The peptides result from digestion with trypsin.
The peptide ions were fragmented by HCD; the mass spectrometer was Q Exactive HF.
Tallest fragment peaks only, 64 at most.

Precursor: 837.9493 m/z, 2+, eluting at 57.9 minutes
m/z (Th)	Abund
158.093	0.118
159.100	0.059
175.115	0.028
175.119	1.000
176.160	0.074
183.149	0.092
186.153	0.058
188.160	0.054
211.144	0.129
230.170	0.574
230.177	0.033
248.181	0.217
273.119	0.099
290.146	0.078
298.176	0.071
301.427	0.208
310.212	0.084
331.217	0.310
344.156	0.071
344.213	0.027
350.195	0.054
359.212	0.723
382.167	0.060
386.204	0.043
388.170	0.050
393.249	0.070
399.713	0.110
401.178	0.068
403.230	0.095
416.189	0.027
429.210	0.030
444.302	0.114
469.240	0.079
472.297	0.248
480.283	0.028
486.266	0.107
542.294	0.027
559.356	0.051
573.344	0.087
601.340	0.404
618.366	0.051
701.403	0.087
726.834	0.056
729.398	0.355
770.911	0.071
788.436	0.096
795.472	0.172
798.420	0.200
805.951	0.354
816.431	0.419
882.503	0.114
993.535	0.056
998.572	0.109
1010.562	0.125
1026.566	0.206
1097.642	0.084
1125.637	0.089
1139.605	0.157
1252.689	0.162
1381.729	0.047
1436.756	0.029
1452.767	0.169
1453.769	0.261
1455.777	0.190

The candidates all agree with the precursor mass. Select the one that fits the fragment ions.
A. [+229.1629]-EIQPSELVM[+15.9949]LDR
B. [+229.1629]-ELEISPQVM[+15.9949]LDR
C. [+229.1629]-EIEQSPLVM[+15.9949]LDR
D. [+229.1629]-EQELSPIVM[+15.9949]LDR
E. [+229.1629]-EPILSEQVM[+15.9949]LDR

Choose C, [+229.1629]-EIEQSPLVM[+15.9949]LDR.

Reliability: 99%
Identified fragments: 175.119 -> y(1), 290.146 -> y(2), 403.230 -> y(3), 359.212 -> b(1), 472.297 -> b(2), 601.340 -> b(3), 729.398 -> b(4), 816.431 -> b(5), 1026.566 -> b(7), 1125.637 -> b(8), 158.093 -> y(1)-NH3, 273.119 -> y(2)-NH3, 386.204 -> y(3)-NH3, 486.266 -> y(4)-CH4SO, 795.472 -> y(7)-CH4SO, 882.503 -> y(8)-CH4SO, 1010.562 -> y(9)-CH4SO, 1139.605 -> y(10)-CH4SO, 1252.689 -> y(11)-CH4SO, 798.420 -> b(5)-H2O, 331.217 -> a(1), 444.302 -> a(2), 573.344 -> a(3), 701.403 -> a(4), 788.436 -> a(5), 998.572 -> a(7), 1097.642 -> a(8), 805.951 -> p-CH4SO++, 183.149 -> int PL-CO, 211.144 -> int PL, 298.176 -> int SPL, 310.212 -> int PLV, 230.170 -> tag ion